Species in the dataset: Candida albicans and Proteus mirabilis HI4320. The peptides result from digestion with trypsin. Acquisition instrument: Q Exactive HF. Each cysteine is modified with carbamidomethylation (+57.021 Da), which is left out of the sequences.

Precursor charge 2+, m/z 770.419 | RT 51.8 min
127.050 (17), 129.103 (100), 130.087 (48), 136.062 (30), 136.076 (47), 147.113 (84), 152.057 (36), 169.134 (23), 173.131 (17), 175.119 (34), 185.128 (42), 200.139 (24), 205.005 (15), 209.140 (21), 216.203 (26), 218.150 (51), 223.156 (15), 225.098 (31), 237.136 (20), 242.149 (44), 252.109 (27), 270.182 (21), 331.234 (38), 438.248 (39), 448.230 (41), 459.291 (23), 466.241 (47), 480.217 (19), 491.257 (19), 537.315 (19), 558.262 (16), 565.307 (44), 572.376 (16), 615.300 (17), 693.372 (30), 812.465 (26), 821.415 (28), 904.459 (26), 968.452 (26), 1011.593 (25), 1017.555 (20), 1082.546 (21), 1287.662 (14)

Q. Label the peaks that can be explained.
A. 147.113: y1+; 218.150: y2+; 331.234: y3+; 459.291: y4+; 572.376: y5+; 242.149: b3+; 466.241: b5+; 565.307: b6+; 693.372: b7+; 821.415: b8+; 968.452: b9+; 129.103: y1-H2O+; 130.087: y1-NH3+; 200.139: y2-H2O+; 448.230: b5-H2O+; 904.459: b9-CH4SO+; 438.248: a5+; 537.315: a6+

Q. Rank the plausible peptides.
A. GALSHVQQM(ox)IQLAK 99%